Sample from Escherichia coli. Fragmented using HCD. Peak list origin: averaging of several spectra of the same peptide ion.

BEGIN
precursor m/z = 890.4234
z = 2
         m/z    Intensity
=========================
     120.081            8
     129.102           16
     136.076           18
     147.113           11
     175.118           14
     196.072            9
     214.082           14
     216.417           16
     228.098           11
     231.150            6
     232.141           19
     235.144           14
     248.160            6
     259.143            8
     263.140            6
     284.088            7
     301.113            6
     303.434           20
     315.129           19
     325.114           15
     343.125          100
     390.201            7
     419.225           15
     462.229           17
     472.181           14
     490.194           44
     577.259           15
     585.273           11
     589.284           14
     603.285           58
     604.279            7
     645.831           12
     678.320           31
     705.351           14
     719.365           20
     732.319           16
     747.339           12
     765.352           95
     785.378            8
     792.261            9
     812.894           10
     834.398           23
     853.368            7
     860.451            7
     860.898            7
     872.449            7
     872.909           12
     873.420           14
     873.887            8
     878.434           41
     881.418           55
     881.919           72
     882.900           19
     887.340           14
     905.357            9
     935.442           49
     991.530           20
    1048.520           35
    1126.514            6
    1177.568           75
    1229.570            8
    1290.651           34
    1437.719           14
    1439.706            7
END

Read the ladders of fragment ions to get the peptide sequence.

The precursor's neutral mass is 1778.832 Da, given m/z 890.4234 and charge 2+.

y series (read from the C-terminus; start 19.018, water plus a proton):
y1 175.118: +156.100 = R
y2 232.141: +57.023 = G
y4 462.229: +230.088 = perhaps E + T (order unknown)
y5 577.259: +115.030 = D
y6 705.351: +128.092 = K
y7 834.398: +129.047 = E
y8 935.442: +101.044 = T
y9 1048.520: +113.078 = L/I
y10 1177.568: +129.048 = E
y11 1290.651: +113.083 = L/I
y12 1437.719: +147.068 = F
End of the y ladder to MH+: 342.12 = a gap, left open

b series from the N-terminal end, starting value H+ (1.007):
b ion 214.082: +213.075 = a gap, left open
b ion 343.125: +129.043 = E
b ion 490.194: +147.069 = F
b ion 732.319: +242.125 = perhaps E + L/I, or K + N (order unknown)

The steps fix (213.075 Da)EFLELTEKD(230.088 Da)GR, where a mass stands for residues that they leave open. Mass does not tell L from I, so L stands for either.

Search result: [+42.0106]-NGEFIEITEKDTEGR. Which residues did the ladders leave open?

213.075: [+42.0106]-NG, 213.075 by calculation
230.088: TE, 230.090 by calculation
Its calculated mass is 1778.832 Da, and the precursor gives 1778.832.

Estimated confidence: 0.99
Ion assignments: 120.081 [immonium F], 175.118 [y1], 196.072 [b2-H2O], 214.082 [b2], 232.141 [y2], 315.129 [a3], 325.114 [b3-H2O], 343.125 [b3], 390.201 [int EFI], 462.229 [y4], 472.181 [b4-H2O], 490.194 [b4], 577.259 [y5], 585.273 [b5-H2O], 589.284 [y10^2+], 645.831 [y11^2+], 705.351 [y6], 719.365 [y12^2+], 732.319 [b6], 834.398 [y7], 881.418 [precursor-H2O^2+], 881.919 [precursor-NH3^2+], 935.442 [y8], 1048.520 [y9], 1177.568 [y10], 1290.651 [y11], 1437.719 [y12]